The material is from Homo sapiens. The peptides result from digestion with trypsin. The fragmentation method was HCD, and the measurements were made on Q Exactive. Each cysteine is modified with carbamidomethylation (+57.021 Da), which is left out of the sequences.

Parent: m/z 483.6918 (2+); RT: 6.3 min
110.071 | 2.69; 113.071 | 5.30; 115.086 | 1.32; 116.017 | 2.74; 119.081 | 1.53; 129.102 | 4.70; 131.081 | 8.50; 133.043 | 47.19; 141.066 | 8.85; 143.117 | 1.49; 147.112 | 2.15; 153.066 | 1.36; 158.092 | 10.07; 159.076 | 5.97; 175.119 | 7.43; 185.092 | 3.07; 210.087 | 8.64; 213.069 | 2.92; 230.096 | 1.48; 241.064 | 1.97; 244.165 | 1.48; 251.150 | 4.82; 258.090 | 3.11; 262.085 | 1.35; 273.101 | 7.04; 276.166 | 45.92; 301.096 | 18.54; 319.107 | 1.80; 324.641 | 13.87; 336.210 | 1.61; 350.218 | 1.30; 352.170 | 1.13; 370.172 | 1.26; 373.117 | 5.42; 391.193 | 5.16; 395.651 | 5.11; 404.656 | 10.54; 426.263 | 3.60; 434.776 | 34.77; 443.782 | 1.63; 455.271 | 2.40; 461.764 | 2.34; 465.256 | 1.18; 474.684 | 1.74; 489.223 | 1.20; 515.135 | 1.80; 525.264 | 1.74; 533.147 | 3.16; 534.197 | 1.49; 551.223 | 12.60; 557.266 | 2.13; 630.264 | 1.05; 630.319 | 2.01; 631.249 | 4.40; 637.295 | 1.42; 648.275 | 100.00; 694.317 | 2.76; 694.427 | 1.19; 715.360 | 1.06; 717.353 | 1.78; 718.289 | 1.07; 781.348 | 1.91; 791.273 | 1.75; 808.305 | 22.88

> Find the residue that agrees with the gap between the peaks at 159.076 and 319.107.
The interval measures 160.031 and matches cysteine (C) with carbamidomethylation, residue mass 160.031.

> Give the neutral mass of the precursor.
965.369 Da = 2 × (m/z − 1.00728).

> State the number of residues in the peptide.
It contains 8 residues.

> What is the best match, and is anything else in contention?
1. GTCPCDTR, 0.99

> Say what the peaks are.
a2 131.081
Imm-C(cam) 133.043
b2-H2O 141.066
y1-NH3 158.092
b2 159.076
y1 175.119
int. CP-CO 230.096
int. CP 258.090
int. TC 262.085
y2 276.166
b3-H2O 301.096
b3 319.107
y5++ 324.641
int. PCD 373.117
y3 391.193
y6-H2O++ 395.651
y6++ 404.656
precursor-H2O++ 474.684
int. CPCD 533.147
y4-NH3 534.197
y4 551.223
y5-H2O 630.264
y5-NH3 631.249
y5 648.275
y6-NH3 791.273
y6 808.305

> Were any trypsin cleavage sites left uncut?
No missed cleavages.

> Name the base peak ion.
m/z 648.275 corresponds to y5, i.e. the last 5 residues (PCDTR), charge 1+.